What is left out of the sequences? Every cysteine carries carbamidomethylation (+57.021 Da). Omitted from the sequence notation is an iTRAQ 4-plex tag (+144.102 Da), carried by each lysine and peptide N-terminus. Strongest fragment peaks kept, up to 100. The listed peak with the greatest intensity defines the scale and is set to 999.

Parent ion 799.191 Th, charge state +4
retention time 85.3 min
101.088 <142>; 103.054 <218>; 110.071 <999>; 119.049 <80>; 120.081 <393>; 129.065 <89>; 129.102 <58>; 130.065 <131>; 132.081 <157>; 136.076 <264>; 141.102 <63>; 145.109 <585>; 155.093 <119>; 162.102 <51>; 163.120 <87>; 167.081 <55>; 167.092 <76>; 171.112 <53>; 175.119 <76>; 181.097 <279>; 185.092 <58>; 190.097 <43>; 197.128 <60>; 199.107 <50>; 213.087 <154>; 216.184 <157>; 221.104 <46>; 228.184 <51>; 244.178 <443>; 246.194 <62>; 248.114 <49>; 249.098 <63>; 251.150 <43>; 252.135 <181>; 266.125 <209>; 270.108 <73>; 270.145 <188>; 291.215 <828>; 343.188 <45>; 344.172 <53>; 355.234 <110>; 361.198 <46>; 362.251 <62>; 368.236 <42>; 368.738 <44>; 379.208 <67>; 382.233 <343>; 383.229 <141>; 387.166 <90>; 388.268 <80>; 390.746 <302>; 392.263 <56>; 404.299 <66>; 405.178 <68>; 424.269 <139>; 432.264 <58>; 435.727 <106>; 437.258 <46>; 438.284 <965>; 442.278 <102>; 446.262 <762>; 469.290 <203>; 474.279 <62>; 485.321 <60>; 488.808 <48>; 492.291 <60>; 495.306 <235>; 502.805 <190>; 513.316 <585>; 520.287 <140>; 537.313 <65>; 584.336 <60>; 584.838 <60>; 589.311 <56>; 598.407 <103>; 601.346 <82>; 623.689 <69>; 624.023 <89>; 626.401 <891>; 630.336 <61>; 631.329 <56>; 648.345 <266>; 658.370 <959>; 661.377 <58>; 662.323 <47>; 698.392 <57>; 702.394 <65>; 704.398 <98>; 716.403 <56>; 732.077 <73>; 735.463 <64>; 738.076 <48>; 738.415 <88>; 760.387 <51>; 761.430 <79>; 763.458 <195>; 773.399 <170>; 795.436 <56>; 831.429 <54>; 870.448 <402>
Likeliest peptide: VPTAIHQLYLDSNKIETIPNGYFK, probability 99%
Molecular formula: C140[13C]9H233N34[15N]3O40
Calculated mass: 3192.7549 Da
Matched intensity: 71%
From protein: Prolargin (PRELP, P51888)
Measured neutral mass: 3192.735 Da
Annotation: H immonium at 110.071; F immonium at 120.081; Y immonium at 136.076; intact tag at 145.109; int PT-28 at 171.112; int PT-18 at 181.097; int PT at 199.107; a1 at 216.184; b1 at 244.178; int IH at 251.150; int PTA-18 at 252.135; int HQ at 266.125; int PTA at 270.145; y1 at 291.215; int IHQ at 379.208; b6^2+ at 382.233; int PTAI at 383.229; b3-18 at 424.269; b7-18^2+ at 437.258; y2 at 438.284; b3 at 442.278; b7^2+ at 446.262; int SNK at 474.279; a4 at 485.321; int IHQL at 492.291; b4-18 at 495.306; b8^2+ at 502.805; b4 at 513.316; int PTAIH at 520.287; b9^2+ at 584.336; b9^2+ M+1 at 584.838; int DSNK at 589.311; a5 at 598.407; y3 at 601.346; b14^3+ at 623.689; b14^3+ M+1 at 624.023; b5 at 626.401; int PTAIHQ at 648.345; y4 at 658.370; b15^3+ at 661.377; b11^2+ at 698.392; b16^3+ at 704.398; a6 at 735.463; b17^3+ at 738.076; b17^3+ M+1 at 738.415; b6 at 763.458

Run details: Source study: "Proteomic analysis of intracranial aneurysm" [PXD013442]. Taxonomy: Homo sapiens. Sample conditions: material: brain vessel tissue; groups in itraq mix: control and three intracranial aneurysm subgroups (pooled). The proteins had been digested by trypsin. These are HCD spectra acquired on LTQ Orbitrap.